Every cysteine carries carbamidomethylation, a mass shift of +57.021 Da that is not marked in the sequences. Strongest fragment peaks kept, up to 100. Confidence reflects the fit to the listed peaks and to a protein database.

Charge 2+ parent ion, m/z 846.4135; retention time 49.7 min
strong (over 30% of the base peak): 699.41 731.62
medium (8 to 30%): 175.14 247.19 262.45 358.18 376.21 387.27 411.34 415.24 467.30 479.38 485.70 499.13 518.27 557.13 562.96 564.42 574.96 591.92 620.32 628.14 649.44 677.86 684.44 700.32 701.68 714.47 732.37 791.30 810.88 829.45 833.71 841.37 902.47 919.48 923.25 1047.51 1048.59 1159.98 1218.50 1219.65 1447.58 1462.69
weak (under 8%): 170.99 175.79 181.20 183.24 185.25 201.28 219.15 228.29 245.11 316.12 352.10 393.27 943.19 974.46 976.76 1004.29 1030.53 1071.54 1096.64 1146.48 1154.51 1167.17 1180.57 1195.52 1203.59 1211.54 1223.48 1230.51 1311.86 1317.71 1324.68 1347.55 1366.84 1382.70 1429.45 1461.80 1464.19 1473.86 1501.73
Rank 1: MVPM[+15.9949]AVQQSVSAANSR
Chance of being right: 0.85
Also possible: M[+15.9949]VPMAVQQSVSAANSR, probability 0.15
Formula: C68H118N22O24S2; Share of listed intensity explained: 24%; Neutral mass: 1690.812 Da; Order not fixed by the main ion series: M1-V2, P3-V6, S9-S11, N14-S15
Explained peaks, assuming the first:
  175.14 y1+
  245.11 y2-NH3+
  358.18 y3-H2O+
  376.21 y3+
  518.27 y5+
  731.62 y14++
  791.30 y8+
  902.47 y9-NH3+
  919.48 y9+
  1030.53 y10-NH3+
  1047.51 y10+
  1347.55 y13-NH3+
  1461.80 y14+

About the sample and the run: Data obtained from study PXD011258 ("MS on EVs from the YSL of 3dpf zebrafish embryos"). Sample source (organism): Danio rerio. Sample conditions: material: extracellular vesicles. Digested with trypsin. Recorded with HCD fragmentation (instrument: LTQ Orbitrap). Expect fragment mass errors of up to 0.5 m/z.